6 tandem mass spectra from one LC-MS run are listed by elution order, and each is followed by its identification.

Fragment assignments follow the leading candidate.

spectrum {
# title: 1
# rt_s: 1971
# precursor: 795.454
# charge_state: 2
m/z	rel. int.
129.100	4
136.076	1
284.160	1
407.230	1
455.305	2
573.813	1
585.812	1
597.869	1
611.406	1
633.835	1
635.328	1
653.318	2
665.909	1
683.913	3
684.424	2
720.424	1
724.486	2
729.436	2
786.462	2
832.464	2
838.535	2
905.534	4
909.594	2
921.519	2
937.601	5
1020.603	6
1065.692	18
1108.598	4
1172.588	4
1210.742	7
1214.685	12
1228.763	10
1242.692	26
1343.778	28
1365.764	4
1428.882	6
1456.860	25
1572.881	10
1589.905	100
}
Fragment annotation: y5 at 653.318; b5 at 611.406; b6 +L at 724.486; b8 +GG at 838.535; b9 +V at 937.601; b10 +K at 1065.692; b11 +Y at 1228.763; b12 +D at 1343.778; b13 +I at 1456.860; b11-18 at 1210.742; b13-17^2 at 720.424; a13 at 1428.882; prec-18^2 at 786.462; prec at 1589.905; Imm-Y at 136.076
Rank 1: RVLNKLGGVKYDID
Probability correct: 0.99
Other possibilities: none in contention
Calculated mass: 1588.8937 Da
Organism: Homo sapiens
Stretches of unproven order: R1-K5

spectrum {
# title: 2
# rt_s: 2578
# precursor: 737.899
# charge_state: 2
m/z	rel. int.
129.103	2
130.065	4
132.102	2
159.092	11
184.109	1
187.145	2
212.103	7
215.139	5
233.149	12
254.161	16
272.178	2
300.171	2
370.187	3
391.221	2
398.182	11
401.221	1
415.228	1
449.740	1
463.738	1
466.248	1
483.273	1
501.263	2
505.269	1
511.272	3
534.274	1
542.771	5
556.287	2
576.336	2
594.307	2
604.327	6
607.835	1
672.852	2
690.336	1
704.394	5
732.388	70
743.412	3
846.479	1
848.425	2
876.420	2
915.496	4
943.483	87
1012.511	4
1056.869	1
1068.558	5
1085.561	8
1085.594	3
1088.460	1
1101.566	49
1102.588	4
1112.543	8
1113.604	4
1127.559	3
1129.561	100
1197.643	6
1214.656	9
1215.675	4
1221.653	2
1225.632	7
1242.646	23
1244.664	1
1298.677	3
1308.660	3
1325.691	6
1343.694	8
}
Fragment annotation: y1 +L at 132.102; y2 +T at 233.149; y6 at 743.412; y10 at 1221.653; b2 +RP at 254.161; b3 +H at 391.221; b4 +N at 505.269; b5 +V at 604.327; b6 +Q at 732.388; b7^2 +P at 415.228; b8 +N at 943.483; b9 +W at 1129.561; b10 +I at 1242.646; b11 +T at 1343.694; y2-18 at 215.139; b8-17^2 at 463.738; b9-17 at 1112.543; b9-18^2 at 556.287; b10-17 at 1225.632; b11-18 at 1325.691; a5 at 576.336; a6 at 704.394; a8 at 915.496; a9 at 1101.566; a10 at 1214.656; internal-PN-28 at 184.109; internal-PN at 212.103; internal-WI at 300.171; internal-PNW at 398.182; internal-WIT at 401.221; Imm-W at 159.092
Rank 1: RPHNVQPNWITL
Probability correct: 0.99
Other possibilities: none in contention
Calculated mass: 1473.7841 Da
Organism: Homo sapiens
Stretches of unproven order: R1-P2

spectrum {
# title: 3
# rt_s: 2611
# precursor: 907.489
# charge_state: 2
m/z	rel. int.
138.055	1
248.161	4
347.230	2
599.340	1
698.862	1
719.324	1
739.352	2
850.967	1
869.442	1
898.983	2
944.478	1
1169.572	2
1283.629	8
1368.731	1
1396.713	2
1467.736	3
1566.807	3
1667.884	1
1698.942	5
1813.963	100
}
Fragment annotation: y2 +TK at 248.161; y3 +V at 347.230; y16 at 1698.942; b11 at 1169.572; b12 +N at 1283.629; b13 +I at 1396.713; b13^2 at 698.862; b14 +A at 1467.736; b15 +V at 1566.807; b16 +T at 1667.884; prec-17^2 at 898.983; prec at 1813.963
Rank 1: DGELTPRTGEINIAVTK
Probability correct: 0.90
Other possibilities: none in contention
Calculated mass: 1812.9581 Da
Organism: Homo sapiens
Stretches of unproven order: G2-I11

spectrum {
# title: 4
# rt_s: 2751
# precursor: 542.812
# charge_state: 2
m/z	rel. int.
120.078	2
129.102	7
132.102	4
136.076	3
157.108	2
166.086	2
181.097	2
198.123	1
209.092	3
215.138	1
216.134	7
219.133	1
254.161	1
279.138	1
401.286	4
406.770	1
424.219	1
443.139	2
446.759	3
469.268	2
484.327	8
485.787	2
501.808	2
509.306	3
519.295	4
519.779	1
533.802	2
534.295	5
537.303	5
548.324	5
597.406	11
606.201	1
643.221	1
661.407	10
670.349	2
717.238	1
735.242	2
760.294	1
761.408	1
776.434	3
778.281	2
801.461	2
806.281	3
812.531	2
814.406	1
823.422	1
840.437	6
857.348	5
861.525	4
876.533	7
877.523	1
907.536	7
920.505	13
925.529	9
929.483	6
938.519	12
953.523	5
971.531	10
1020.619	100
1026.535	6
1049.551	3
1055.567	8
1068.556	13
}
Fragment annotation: y1 +L at 132.102; y3 +RL at 401.286; y4 +M[Oxidation] at 548.324; y5 +L at 661.407; y7 +SK at 876.533; b2 +[Gln->pyro-Glu]-QP at 209.092; b4 +SK at 424.219; b5 +L at 537.303; b7 +M[Oxidation]R at 840.437; b8 +L at 953.523; y4-64 at 484.327; y5-64 at 597.406; y7-64 at 812.531; b5-18 at 519.295; a2 at 181.097; a5 at 509.306; a8 at 925.529; prec-18^2 at 533.802; prec-17^2 at 534.295
Rank 1: [Gln->pyro-Glu]-QPSKLM[Oxidation]RLL
Probability correct: 0.99
Other possibilities: none in contention
Calculated mass: 1083.6111 Da
Organism: Homo sapiens
Stretches of unproven order: Q1-P2, S3-K4

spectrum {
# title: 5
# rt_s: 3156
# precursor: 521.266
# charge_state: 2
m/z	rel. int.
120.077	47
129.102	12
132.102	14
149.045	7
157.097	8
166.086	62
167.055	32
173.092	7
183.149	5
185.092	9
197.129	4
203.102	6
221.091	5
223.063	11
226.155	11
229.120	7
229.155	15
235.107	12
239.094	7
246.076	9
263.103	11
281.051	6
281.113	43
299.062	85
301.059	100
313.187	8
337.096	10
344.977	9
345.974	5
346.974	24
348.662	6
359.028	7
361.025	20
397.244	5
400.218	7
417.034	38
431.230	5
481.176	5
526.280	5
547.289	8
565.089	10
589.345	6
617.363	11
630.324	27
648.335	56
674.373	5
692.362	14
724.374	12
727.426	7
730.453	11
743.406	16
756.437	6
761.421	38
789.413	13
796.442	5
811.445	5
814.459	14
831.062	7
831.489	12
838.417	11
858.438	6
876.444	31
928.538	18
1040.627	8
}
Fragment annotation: y1 +F at 166.086; y2 +D at 281.113; b2 +SP at 185.092; b3 +K at 313.187; b4 +S at 400.218; b5 +F at 547.289; b6 +T at 648.335; b7 +L at 761.421; b8 +D at 876.444; y2-18 at 263.103; b6-18 at 630.324; b7-18 at 743.406; b8-18 at 858.438; a2 at 157.097
Rank 1: SPKSFTLDF
Probability correct: 0.99
Other possibilities: none in contention
Calculated mass: 1040.5179 Da
Stretches of unproven order: S1-P2

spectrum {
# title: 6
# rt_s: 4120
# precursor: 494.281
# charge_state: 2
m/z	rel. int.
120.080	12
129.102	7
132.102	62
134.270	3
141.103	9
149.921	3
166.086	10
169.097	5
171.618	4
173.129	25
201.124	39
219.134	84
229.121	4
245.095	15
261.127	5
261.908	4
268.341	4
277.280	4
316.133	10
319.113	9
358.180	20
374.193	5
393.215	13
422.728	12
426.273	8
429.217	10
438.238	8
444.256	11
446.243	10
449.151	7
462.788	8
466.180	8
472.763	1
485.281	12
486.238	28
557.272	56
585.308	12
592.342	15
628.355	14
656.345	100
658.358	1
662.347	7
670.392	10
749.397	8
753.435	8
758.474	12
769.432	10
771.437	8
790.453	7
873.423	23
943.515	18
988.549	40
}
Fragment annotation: y1 +L at 132.102; y2 +S at 219.134; b2 +AP at 169.097; b3 +M[Oxidation] at 316.133; b4 +L at 429.217; b5 +Q at 557.272; b6 +V at 656.345; b7 +L at 769.432; y2-18 at 201.124; b6-64 at 592.342; a2 at 141.103; prec-18^2 at 485.281; internal-PM[Oxidation] at 245.095; internal-M[Oxidation]L at 261.127; internal-PM[Oxidation]L at 358.180; internal-PM[Oxidation]LQ at 486.238; internal-PM[Oxidation]LQV at 585.308
Rank 1: APM[Oxidation]LQVLSL
Probability correct: 0.99
Other possibilities: none in contention
Calculated mass: 986.5471 Da
Organism: Homo sapiens
Stretches of unproven order: A1-P2

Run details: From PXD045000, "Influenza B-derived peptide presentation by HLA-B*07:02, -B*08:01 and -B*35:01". Source species: Homo sapiens. The study identifies influenza B virus peptides presented by HLA-B*07:02, -B*08:01 and -B*35:01, using C1R B-lymphoblastoid cells transfected with each allele, infected with influenza B or left uninfected, and profiling HLA class I immunopeptidomes. This deposit holds the uninfected C1R.B*07:02 and C1R.B*35:01 samples, each split into 9 peptide fraction pools. Experimental condition: strain: C1R.B*07:02; material: B-lymphoblastoid cells; genotype: transfected with HLA-B*07:02; treatment: uninfected; extract: HLA class I peptides immunopurified with W6/32 antibody; fraction: pool 6. Take into account that no protease digestion was applied to these peptides. Instrument | Q Exactive.